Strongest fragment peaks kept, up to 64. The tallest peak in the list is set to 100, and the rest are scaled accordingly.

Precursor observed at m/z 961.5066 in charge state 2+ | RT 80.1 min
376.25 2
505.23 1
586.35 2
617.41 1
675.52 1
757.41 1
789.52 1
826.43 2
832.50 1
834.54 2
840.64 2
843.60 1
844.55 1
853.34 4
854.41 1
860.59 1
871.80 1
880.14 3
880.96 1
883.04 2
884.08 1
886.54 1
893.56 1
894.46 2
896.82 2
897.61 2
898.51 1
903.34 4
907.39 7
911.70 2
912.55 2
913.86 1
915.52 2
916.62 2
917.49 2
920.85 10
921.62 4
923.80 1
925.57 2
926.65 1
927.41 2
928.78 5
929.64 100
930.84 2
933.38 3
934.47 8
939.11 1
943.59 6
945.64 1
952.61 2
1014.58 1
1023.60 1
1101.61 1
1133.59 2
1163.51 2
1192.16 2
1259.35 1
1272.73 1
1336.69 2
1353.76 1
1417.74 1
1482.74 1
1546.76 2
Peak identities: 915.52 -> b(7), 952.61 -> precursor-H2O^2+
Suggested sequence: [TMT6plex]-LNEGNSAM[Oxidation]ANGIEK[TMT6plex]
Probability: 0.90
Mods: a TMT 6/10/11-plex tag on the N-terminus, oxidation on M8 and a TMT 6/10/11-plex tag on K14
Molecular formula: C74[13C]8H138N20[15N]2O28S
Precursor mass error: +0.3 ppm
Source protein: Septin-9 (Septin9, Q80UG5)
Protein positions: 563-576
Residues the ladder does not order: L1-A7, M8-K14

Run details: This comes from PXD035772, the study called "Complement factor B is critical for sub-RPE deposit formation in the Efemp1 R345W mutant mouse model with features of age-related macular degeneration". Origin (species): Mus musculus. Proteins were digested with trypsin. Instrument: Orbitrap Fusion Lumos (fragmentation by CID). Fragment tolerance: 0.5 m/z.